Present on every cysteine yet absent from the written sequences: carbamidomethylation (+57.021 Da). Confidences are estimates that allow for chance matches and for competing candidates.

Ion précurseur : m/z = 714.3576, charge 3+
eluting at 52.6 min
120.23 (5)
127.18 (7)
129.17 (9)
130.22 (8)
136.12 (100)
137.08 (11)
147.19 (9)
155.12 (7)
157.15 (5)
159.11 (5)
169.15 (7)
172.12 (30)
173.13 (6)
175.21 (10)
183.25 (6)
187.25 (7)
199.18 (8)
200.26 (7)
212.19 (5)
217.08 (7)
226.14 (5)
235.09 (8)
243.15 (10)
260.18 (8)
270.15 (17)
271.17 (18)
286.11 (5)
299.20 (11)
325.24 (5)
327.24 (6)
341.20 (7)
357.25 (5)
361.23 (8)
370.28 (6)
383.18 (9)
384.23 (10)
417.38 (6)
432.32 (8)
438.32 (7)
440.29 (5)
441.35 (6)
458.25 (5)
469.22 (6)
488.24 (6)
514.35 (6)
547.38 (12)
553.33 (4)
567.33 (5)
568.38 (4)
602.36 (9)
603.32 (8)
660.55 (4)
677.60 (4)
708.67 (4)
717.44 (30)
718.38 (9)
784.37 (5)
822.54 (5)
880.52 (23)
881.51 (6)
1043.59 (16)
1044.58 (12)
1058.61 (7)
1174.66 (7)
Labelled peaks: -
Putative IDs: unassigned
Precursor neutral mass: 2140.051 Da

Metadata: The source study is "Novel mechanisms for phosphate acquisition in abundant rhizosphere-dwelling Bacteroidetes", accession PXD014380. Derived from Flavobacterium sp. 316. Recorded for this sample: strain: DSM2064 (UW101); treatment: phosphate replete; dose: 1.4 mM KH2PO4; medium: Minimal A medium with glucose. The proteins were cleaved with trypsin. The experiment used Orbitrap Fusion ETD as its mass spectrometer. Low-resolution MS/MS; allow 0.5 m/z on fragment masses.